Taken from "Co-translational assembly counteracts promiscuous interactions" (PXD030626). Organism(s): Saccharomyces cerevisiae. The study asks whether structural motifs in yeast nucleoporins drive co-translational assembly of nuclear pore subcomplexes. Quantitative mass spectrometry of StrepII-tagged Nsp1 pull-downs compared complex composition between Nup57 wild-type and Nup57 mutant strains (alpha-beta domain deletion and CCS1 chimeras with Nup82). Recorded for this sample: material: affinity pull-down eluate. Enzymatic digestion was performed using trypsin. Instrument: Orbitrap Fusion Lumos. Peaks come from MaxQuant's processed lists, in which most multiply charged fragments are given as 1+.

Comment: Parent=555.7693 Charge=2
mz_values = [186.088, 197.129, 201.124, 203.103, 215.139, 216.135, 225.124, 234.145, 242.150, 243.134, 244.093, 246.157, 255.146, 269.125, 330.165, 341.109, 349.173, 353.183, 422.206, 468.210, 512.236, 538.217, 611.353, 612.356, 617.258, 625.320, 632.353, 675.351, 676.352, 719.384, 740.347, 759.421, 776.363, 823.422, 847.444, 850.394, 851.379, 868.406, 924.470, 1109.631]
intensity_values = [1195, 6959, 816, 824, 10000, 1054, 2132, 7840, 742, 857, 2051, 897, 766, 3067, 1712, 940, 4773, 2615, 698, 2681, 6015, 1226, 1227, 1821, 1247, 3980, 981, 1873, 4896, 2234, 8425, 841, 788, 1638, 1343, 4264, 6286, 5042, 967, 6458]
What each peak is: y2 +SK 234.145 | y3 +D 349.173 | y4 +Y 512.236 | y5 +L 625.320 | y6 +D 740.347 | y7 +Q 868.406 | b2 +EI 243.134 | y2-H2O 216.135 | y7-H2O 850.394 | y7-NH3 851.379 | b2-H2O 225.124 | b3-H2O 353.183 | b4-H2O 468.210 | a2 215.139 | internal IQ 242.150 | internal QD 244.093
Rank 1: EIQDLYDSK
Reliability: confident, 99%
Chemical formula: C48H75N11O19 | Monoisotopic mass: 1109.5241 Da | Precursor error: -0.0 ppm | Bonds covered: 6 of 8 | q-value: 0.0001 | Protein: Protein MLP1 (MLP1, Q02455) | Location: 664-672 | Organism: Saccharomyces cerevisiae